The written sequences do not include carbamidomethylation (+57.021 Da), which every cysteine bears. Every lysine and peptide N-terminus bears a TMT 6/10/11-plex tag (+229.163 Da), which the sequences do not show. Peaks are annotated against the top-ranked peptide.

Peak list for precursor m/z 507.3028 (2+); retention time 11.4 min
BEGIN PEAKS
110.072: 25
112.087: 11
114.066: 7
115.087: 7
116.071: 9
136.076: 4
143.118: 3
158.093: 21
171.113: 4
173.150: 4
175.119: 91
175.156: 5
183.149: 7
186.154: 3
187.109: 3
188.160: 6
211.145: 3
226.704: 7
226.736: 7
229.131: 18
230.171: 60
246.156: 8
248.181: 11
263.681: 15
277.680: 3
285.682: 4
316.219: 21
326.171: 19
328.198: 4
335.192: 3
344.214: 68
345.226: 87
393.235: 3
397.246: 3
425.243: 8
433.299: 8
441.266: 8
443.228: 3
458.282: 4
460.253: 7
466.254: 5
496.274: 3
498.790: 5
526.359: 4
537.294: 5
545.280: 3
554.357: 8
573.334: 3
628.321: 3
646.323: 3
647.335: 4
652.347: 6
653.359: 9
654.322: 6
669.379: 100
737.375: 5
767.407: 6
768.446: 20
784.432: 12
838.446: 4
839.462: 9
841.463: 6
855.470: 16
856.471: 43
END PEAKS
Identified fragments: y1 = 175.12 | y2 = 246.16 | y3 = 345.23 | y4 = 460.25 | y5 = 573.33 | b1 = 344.21 | b2 = 441.27 | b3 = 554.36 | b4 = 669.38 | b5 = 768.45 | y1-NH3 = 158.09 | y2-NH3 = 229.13 | y3-NH3 = 328.20 | y4-NH3 = 443.23 | y6-NH3 = 653.36 | b4-NH3 = 652.35 | a1 = 316.22 | a3 = 526.36 | prec-NH3++ = 498.79 | VA-CO internal = 143.12 | VA internal = 171.11 | PI-CO internal = 183.15 | PI internal = 211.15 | PID internal = 326.17 | PIDV internal = 425.24 | PIDVA internal = 496.27 | imm R-NH3 = 112.09 | cleaved tag = 230.17
Plausible peptides:
#1 NPIDVAR (probable, 90%)
Bond coverage: 6 of 6
Precursor neutral mass: 1012.591 Da
Residues whose order the peaks leave open: none

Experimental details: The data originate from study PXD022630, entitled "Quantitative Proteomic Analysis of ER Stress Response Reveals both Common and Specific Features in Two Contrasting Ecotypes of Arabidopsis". Species of origin: Arabidopsis thaliana. Enzymatic digestion was performed using trypsin. Run on Q Exactive, fragmented with HCD.